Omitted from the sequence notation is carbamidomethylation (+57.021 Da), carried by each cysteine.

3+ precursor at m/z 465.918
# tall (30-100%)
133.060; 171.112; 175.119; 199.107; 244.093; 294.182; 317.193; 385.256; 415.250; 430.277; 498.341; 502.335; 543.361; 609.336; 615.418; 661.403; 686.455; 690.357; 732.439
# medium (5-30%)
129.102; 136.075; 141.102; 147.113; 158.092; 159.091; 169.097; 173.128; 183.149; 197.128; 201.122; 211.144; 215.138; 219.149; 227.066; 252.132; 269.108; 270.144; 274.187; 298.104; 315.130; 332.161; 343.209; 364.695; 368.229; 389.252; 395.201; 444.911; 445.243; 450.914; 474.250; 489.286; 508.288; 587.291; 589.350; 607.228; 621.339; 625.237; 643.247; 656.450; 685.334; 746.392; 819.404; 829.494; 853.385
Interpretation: MHDGTTPLILAAR (high)
PTMs: none
Calculated mass: 1394.7340 Da
Explained intensity: 17%
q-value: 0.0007
Protein: Neurogenic locus notch homolog protein 1 (NOTCH1, P46531)
Position in protein: 1992-2004
Peaks accounted for:
175.119: y1
317.193: y3
430.277: y4
543.361: y5
656.450: y6
269.108: b2
643.247: b6
853.385: b8
158.092: y1-NH3
625.237: b6-H2O
Probable second peptide in the scan: TPAYIPIR, 2+, precursor 465.77. Ions: b2 199.107, b3 270.144, y3 385.256, y4 498.341, y5 661.403, y6 732.439, y7 829.494

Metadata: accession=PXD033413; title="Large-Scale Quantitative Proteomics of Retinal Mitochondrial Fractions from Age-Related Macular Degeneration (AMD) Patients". Species: Homo sapiens. Experimental condition: material: retinal pigment epithelium, organelle-enriched fraction; clinical group: no AMD (Minnesota Grading System stage 1). The sample was digested using trypsin. Which instrument? Orbitrap Fusion Lumos.